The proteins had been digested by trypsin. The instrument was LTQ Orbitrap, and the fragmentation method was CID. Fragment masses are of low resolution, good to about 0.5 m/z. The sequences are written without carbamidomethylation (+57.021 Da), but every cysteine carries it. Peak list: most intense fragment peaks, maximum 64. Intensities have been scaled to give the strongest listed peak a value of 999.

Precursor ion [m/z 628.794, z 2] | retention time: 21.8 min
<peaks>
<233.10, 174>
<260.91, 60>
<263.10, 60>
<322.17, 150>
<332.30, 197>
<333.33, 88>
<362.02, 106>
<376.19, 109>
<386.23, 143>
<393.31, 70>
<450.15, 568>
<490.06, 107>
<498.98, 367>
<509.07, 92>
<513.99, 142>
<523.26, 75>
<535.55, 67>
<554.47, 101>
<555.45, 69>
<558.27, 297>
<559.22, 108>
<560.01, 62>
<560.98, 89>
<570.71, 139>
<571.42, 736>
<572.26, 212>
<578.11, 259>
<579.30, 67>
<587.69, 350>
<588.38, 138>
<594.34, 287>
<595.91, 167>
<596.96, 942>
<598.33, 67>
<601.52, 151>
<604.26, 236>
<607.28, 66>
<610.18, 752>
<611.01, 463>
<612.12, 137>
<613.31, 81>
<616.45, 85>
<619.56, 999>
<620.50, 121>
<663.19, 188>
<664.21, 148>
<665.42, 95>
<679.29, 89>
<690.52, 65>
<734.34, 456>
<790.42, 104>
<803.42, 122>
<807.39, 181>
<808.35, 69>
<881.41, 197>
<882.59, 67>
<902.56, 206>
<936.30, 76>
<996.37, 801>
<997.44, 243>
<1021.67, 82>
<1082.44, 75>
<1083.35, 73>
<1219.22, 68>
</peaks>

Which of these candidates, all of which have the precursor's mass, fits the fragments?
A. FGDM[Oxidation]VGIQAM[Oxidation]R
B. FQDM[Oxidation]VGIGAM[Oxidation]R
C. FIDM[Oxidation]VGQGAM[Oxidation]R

Final answer: C, FIDM[Oxidation]VGQGAM[Oxidation]R.

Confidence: 99%
Ion assignments: y2 at 322.17, y3 at 393.31, y4 at 450.15, y5 at 578.11, y7 at 734.34, y8 at 881.41, y9 at 996.37, y9^2+ at 498.98, b3 at 376.19, b4 at 523.26, b6 at 679.29, b7 at 807.39, b10 at 1082.44, b5-H2O at 604.26, b7-NH3 at 790.42, a2 at 233.10, precursor-H2O^2+ at 619.56, y5 isotope at 579.30, b7 isotope at 808.35, y8 isotope at 882.59, y9 isotope at 997.44